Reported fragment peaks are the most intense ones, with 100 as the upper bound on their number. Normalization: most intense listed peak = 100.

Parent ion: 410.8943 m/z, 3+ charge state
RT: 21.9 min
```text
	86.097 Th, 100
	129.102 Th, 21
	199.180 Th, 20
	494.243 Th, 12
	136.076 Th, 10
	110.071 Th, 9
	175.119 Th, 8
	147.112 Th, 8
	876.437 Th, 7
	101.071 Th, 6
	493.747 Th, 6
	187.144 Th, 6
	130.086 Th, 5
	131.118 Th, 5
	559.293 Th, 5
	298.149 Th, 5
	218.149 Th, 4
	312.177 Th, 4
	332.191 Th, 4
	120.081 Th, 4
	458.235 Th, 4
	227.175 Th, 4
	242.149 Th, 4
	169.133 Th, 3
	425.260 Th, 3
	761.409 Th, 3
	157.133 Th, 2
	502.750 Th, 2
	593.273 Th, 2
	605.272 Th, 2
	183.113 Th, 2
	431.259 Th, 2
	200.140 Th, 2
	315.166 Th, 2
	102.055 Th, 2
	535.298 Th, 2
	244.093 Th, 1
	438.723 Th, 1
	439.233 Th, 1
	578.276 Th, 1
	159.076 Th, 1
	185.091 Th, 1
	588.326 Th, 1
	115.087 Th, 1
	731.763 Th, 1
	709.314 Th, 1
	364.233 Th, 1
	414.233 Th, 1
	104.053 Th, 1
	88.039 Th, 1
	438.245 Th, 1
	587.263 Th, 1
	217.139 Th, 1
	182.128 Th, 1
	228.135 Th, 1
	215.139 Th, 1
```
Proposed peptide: IIQDSDKVNAK - firm
Molecular formula: C52H91N15O19 | Calculated monoisotopic mass: 1229.6616 Da | Mass error: -0.4 ppm | Bonds covered: 8 of 10 | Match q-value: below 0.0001 | Protein match: Dedicator of cytokinesis protein 11 (DOCK11, Q5JSL3) | Location: 1814-1824 | Residues the ladder does not order: S5-K7
Fragment matches: 86.097 -> L/I immonium; 88.039 -> D immonium; 101.071 -> Q immonium; 129.102 -> y1-H2O; 130.086 -> y1-NH3; 147.112 -> y1; 199.180 -> a2; 200.140 -> y2-H2O; 218.149 -> y2; 227.175 -> b2; 242.149 -> int IQ; 244.093 -> int QD; 315.166 -> y3-NH3; 332.191 -> y3; 414.233 -> y4-NH3; 431.259 -> y4; 438.723 -> y8++; 493.747 -> y9-H2O++; 494.243 -> y9-NH3++; 502.750 -> y9++; 559.293 -> y10++; 761.409 -> y7; 876.437 -> y8

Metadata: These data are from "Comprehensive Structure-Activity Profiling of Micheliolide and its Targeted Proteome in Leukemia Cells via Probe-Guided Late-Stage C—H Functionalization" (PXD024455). Sample: Homo sapiens. Sample details: strain: M9-ENL1; material: cell lysate; extract: neutravidin pull-down with biotinylated micheliolide probe. The peptides come from proteins digested with trypsin. Setup: Q Exactive Plus, HCD.